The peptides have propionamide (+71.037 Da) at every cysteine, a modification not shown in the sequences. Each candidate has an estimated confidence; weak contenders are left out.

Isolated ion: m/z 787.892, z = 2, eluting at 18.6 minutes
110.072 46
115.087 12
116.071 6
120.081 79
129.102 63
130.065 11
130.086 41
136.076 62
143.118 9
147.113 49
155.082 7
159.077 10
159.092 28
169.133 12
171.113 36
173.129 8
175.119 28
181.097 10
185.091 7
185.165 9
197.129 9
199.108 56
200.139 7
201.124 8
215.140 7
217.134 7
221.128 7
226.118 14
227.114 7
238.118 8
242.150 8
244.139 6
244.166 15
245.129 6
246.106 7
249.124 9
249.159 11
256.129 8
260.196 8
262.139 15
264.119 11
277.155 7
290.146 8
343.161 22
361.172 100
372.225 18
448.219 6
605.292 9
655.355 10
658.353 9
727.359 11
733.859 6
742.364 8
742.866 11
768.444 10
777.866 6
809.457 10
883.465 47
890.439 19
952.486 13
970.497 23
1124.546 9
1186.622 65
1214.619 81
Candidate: SRPSQVLDSPFPTGS
Estimated confidence: 0.99
Mods: none
Formula: C68H107N19O24
Monoisotopic mass: 1573.7736 Da
Matched intensity: 40%
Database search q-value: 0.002
Source protein: Integrin alpha-IIb (ITGA2B, P08514)
Position in protein: 432-446
Organism: Homo sapiens
Neutral mass: 1573.769 Da
Stretches of unproven order: S1-R2, P3-V6, P10-F11, T13-S15
Labelled peaks: 361.172 [y4], 1214.619 [b11], 120.081 [F immonium], 1186.622 [a11], 883.465 [b8], 970.497 [b9], 343.161 [y4-H2O], 952.486 [b9-H2O], 264.119 [y3], 768.444 [b7], 655.355 [b6], 605.292 [y6], 238.118 [int(PTG-H2O)], 256.129 [int(PTG)], 246.106 [y3-H2O], 227.114 [b2-NH3], 244.139 [b2]

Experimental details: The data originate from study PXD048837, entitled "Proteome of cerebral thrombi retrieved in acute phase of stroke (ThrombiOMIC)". Organism: Homo sapiens. Sample details: material: cerebral thrombus; clinical group: acute ischemic stroke with large vessel occlusion; treatment: mechanical thrombectomy; extract: gel portion 130-40 kDa, in-gel tryptic digest. Digest: trypsin. Spectra were acquired by HCD fragmentation; the instrument was Q Exactive.